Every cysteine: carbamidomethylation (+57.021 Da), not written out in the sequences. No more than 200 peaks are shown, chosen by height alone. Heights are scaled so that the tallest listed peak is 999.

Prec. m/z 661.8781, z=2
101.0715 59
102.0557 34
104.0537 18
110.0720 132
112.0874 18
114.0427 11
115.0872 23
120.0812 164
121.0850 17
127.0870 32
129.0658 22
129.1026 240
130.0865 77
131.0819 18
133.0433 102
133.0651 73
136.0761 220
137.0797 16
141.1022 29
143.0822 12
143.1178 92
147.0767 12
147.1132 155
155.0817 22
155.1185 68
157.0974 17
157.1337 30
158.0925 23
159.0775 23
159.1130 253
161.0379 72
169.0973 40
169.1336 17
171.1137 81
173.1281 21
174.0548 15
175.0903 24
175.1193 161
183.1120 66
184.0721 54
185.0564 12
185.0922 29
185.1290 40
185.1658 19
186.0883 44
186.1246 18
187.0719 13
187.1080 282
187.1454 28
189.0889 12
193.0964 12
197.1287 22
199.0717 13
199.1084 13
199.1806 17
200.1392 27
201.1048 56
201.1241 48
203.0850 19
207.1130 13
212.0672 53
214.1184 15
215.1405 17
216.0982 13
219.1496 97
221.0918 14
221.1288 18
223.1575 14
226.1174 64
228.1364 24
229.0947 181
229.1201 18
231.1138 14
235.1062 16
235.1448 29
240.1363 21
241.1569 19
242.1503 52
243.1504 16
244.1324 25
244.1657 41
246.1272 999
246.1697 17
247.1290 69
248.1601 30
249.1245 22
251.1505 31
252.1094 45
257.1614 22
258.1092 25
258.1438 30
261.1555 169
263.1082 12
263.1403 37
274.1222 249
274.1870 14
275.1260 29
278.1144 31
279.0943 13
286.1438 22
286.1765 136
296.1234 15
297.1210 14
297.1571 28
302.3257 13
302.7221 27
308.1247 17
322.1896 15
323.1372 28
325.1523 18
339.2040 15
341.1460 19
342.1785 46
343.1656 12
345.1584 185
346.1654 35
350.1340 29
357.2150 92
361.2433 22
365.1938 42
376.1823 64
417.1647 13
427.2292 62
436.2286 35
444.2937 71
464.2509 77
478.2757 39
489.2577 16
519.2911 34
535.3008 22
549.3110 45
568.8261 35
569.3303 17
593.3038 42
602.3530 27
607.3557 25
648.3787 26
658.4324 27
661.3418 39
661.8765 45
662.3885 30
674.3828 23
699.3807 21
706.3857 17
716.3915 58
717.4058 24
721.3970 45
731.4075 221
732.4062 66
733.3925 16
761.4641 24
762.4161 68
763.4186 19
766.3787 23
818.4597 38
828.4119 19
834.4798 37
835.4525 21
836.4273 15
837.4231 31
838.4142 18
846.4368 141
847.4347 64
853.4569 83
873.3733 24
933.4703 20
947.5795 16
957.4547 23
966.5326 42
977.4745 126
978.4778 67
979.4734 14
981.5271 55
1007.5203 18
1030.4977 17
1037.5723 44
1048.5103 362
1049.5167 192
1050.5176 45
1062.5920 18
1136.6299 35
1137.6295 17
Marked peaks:
147.1132: y1
261.1555: y2
376.1823: y3
602.3530: y5
716.3915: y6
853.4569: y7
427.2292: y7++
966.5326: y8
1037.5723: y9
519.2911: y9++
1136.6299: y10
568.8261: y10++
187.1080: b2
286.1765: b3
357.2150: b4
607.3557: b6
721.3970: b7
834.4798: b8
947.5795: b9
1062.5920: b10
129.1026: y1-H2O
130.0865: y1-NH3
244.1324: y2-NH3
835.4525: y7-H2O
836.4273: y7-NH3
169.0973: b2-H2O
339.2040: b4-H2O
159.1130: a2
661.8765: prec++
322.1896: ALH internal
365.1938: LHN internal
436.2286: ALHN internal
478.2757: LHNL internal
110.0720: Imm-H
569.3303: y10++ isotope
1137.6295: y10 isotope
Best candidate: SVVALHNLIDNK 0.99
Modifications: none; Theoretical neutral mass: 1321.7354 Da; Mass error: +4.7 ppm; Share of listed intensity explained: 26%; Bonds covered: 10 of 11; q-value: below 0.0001; From protein: 26S proteasome non-ATPase regulatory subunit 7 (rpn-8, O61792); Species: Caenorhabditis elegans; Precursor neutral mass: 1321.742 Da; Order not shown by the fragments: S1-V2
Likely also present: CIAMDGTEGLVR (2+, m/z 661.32): y1 175.1193, b2 274.1222, y2 274.1870, b3 345.1584, y4 444.2937, y6 674.3828, y7 731.4075, y8 846.4368, y9 977.4745, y10 1048.5103

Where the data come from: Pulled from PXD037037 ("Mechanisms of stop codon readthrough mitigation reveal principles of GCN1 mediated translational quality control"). Organisms in this study: Caenorhabditis elegans and Homo sapiens. The study examines how metazoan cells clear proteins made by stop codon readthrough into the 3′UTR, involving the BAG6 chaperone complex and the ribosome collision sensor GCN1. Proteomics covers affinity pull-downs (GFP-Trap interactome and mRNA pull-down of a YFP reporter) from C. elegans and samples from human HEK293 cells. Protease: trypsin. The peptide ions were fragmented by HCD; the mass spectrometer was Q Exactive HF.